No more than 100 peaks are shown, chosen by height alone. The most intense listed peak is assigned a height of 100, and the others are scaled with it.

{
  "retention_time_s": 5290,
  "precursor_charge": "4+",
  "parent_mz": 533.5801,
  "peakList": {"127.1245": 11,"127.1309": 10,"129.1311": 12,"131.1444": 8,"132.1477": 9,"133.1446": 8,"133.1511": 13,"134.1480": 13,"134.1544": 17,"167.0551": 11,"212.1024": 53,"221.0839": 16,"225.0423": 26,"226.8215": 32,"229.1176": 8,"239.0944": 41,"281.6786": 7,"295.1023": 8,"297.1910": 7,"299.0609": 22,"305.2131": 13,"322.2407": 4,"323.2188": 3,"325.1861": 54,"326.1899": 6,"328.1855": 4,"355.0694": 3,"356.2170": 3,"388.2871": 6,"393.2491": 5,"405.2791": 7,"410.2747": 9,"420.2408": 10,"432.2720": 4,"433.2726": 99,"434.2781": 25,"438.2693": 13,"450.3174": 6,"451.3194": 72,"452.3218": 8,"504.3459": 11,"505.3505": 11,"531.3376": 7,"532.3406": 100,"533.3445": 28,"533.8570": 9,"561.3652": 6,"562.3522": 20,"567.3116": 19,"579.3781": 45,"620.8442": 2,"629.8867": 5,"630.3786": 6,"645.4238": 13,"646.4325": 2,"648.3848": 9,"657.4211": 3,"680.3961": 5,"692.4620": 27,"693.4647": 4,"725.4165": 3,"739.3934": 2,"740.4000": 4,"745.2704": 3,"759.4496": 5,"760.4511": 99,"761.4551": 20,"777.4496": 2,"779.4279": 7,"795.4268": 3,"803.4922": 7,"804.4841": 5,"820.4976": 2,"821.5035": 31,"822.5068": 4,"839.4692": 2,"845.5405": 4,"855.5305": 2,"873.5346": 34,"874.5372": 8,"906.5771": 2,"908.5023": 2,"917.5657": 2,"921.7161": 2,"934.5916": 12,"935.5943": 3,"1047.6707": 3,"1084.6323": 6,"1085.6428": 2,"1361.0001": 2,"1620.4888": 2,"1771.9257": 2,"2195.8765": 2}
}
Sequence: (tmtpro)-QVIDIPNLIELQK(tmtpro) 99%
Mods: a TMTpro tag on the N-terminus and a TMTpro tag on K13
Chemical formula: C85[13C]14H169N19[15N]4O27
Calculated monoisotopic mass: 2130.2909 Da
Error: +0.2 ppm
Protein match: DNA-directed RNA polymerase subunit beta (rpoB, Q6MJ09)
Residues: 32-44
Neutral mass: 2130.291 Da
Assigned peaks: 127.1245 is reporter ion, 127.1309 is reporter ion, 129.1311 is reporter ion, 131.1444 is reporter ion, 132.1477 is reporter ion, 133.1446 is reporter ion, 133.1511 is reporter ion, 134.1480 is reporter ion, 134.1544 is reporter ion, 212.1024 is internal-PN, 229.1176 is internal-ID, 281.6786 is y2-NH3²⁺, 305.2131 is cleaved tag, 325.1861 is internal-IPN, 326.1899 is internal-IPN+i, 328.1855 is internal-VID, 356.2170 is internal-LIE, 405.2791 is a1, 433.2726 is b1, 434.2781 is b1+i, 438.2693 is internal-IPNL, 451.3194 is y1, 452.3218 is y1+i, 504.3459 is a2, 561.3652 is y2-H2O, 562.3522 is y2-NH3, 567.3116 is internal-PNLIE, 579.3781 is y2, 629.8867 is y8²⁺, 645.4238 is b3, 646.4325 is b3+i, 680.3961 is internal-PNLIEL, 692.4620 is y3, 693.4647 is y3+i, 760.4511 is b4, 761.4551 is b4+i, 803.4922 is y4-H2O, 804.4841 is y4-NH3, 821.5035 is y4, 822.5068 is y4+i, 845.5405 is a5, 855.5305 is b5-H2O, 873.5346 is b5, 874.5372 is b5+i, 917.5657 is y5-NH3, 934.5916 is y5, 935.5943 is y5+i, 1047.6707 is y6, 1084.6323 is b7, 1085.6428 is b7+i

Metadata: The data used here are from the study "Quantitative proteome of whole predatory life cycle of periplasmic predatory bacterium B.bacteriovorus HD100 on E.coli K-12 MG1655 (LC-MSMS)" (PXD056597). Source species: Bdellovibrio bacteriovorus HD100. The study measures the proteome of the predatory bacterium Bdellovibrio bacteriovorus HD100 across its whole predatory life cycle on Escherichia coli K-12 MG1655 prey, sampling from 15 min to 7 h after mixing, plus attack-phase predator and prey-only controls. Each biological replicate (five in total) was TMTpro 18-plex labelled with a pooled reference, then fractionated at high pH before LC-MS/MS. Digestion was done with trypsin. Analysis was carried out on Orbitrap Fusion Lumos.